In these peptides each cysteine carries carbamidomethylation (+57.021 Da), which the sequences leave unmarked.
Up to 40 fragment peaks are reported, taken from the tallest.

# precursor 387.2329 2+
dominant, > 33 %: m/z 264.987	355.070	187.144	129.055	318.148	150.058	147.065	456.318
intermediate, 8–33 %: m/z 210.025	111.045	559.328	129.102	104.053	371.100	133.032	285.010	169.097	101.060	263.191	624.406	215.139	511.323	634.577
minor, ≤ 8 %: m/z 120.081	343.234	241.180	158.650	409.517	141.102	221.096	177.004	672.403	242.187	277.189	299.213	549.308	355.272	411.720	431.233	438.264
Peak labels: 150.058 [y1 +M], 221.096 [y2 +A], 318.148 [y3 +P], 431.233 [y4 +I], 559.328 [y5 +K], 215.139 [b2 +TL], 343.234 [b3 +K], 456.318 [b4 +I], 277.189 [b5^2+ +P], 624.406 [b6 +A], 187.144 [a2], 355.272 [int. LKI], 104.053 [immonium M]
Top hit: TLKIPAM (99%)
PTMs: none | Elemental formula: C35H64N8O9S | Monoisotopic mass: 772.4517 Da | Intensity explained: 38% | Cleavages seen: 5 of 6 | Protein: 60 kDa heat shock protein, mitochondrial (HSPD1, P10809) | Peptide ends: one end was not made by the enzyme | Order not fixed by the main ion series: T1-L2

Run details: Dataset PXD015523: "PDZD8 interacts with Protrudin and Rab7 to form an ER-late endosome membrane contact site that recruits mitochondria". Derived from Homo sapiens. The sample: strain: HCT116; material: cells; treatment: DSP crosslinking; extract: immunoprecipitation, on-bead tryptic digest. Protease for the digest: trypsin. Run on Q Exactive Plus. The software merged each recognised isotope cluster into one peak at charge 1.